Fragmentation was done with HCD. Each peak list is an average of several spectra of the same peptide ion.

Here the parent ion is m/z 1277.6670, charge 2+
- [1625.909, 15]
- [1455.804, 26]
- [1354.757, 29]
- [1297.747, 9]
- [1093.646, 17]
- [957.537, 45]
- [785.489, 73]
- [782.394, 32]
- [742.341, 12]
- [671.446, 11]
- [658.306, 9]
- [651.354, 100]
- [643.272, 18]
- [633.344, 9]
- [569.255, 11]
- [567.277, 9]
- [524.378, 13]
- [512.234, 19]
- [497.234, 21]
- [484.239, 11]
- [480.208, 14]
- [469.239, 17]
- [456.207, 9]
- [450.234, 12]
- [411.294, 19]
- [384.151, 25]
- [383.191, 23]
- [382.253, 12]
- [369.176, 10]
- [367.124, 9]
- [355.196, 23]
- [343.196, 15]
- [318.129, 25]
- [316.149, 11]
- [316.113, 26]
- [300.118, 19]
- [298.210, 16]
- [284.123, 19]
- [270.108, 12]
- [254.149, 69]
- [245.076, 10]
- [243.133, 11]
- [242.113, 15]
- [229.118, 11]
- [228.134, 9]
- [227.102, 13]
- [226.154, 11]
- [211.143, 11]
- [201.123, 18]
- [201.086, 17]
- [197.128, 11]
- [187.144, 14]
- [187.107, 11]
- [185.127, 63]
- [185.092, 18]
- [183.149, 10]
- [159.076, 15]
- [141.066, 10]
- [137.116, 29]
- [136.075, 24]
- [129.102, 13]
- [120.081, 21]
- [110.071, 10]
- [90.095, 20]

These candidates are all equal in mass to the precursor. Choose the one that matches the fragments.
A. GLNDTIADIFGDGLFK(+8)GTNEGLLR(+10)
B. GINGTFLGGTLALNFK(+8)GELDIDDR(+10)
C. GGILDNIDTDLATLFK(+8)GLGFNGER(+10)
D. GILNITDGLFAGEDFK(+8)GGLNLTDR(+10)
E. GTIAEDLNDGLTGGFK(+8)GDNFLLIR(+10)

Best fit: E

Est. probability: 99%
Explained peaks: 120.081 = imm F; 141.066 = b_2-H2O; 159.076 = b_2; 185.127 = y_1; 254.149 = b_3-H2O; 298.210 = y_2; 316.113 = internal AED; 343.196 = b_4; 411.294 = y_3; 524.378 = y_4; 569.255 = b_6-H2O; 671.446 = y_5; 785.489 = y_6; 957.537 = y_8; 1093.646 = y_9; 1354.757 = y_12; 1455.804 = y_13; 1625.909 = y_15